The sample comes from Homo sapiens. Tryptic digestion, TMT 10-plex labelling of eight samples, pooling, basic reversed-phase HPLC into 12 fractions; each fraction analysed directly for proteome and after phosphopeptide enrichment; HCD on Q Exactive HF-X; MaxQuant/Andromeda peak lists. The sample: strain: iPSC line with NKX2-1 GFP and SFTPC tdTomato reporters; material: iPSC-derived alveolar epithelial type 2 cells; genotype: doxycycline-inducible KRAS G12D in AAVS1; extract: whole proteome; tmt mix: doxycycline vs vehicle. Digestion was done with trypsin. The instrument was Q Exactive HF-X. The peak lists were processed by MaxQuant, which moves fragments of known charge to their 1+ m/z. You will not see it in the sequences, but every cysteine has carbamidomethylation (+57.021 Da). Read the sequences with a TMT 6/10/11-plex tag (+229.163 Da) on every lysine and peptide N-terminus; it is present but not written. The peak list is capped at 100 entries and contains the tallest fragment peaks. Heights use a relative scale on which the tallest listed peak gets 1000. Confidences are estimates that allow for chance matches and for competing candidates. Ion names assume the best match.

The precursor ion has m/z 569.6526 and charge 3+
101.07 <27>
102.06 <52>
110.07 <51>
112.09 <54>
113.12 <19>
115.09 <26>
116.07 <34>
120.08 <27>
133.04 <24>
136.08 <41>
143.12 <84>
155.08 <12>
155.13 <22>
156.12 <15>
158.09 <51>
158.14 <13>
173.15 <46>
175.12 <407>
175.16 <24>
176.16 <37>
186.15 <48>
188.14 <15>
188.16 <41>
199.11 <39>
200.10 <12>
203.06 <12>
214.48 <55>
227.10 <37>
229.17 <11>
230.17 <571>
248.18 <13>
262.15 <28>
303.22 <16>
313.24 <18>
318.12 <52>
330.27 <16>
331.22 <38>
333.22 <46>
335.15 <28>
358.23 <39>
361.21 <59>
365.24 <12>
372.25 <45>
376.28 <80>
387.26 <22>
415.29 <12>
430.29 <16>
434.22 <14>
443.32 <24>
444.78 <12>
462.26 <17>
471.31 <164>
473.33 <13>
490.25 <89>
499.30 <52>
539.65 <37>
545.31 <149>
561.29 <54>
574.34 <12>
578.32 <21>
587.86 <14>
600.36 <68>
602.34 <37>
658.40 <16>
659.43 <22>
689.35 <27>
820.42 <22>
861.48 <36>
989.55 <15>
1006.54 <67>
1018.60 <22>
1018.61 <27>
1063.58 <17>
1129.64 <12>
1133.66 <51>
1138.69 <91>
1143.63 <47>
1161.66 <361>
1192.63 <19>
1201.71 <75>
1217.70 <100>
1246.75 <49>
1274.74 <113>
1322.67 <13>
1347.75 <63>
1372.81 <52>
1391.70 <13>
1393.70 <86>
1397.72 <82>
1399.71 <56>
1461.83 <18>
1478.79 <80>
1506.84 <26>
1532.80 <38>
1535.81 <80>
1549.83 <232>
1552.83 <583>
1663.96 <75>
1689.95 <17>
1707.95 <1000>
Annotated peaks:
- y1, 175.12
- y2, 335.15
- y3, 434.22
- y7, 1018.61
- y9, 1217.70
- b1, 361.21
- b2, 490.25
- b3, 561.29
- b4, 689.35
- b9, 1372.81
- y1-NH3, 158.09
- y2-NH3, 318.12
- y8-NH3, 1129.64
- b7-NH3, 1143.63
- a1, 333.22
- a2, 462.26
- imm Q, 101.07
- imm E, 102.06
- imm R-NH3, 112.09
- imm C(cam), 133.04
- intact tag, 230.17
Peptide candidates:
- MEAQGGKLVCR: 0.99
Molecular formula: C66[13C]8H129N19[15N]2O20S2
Calculated monoisotopic mass: 1705.9373 Da
Intensity explained: 26%
Bond coverage: 7 of 10
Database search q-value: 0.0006
From protein: Proprotein convertase subtilisin/kexin type 9 (PCSK9, Q8NBP7)
Protein positions: 500-510
Organism: Homo sapiens
Neutral mass: 1705.936 Da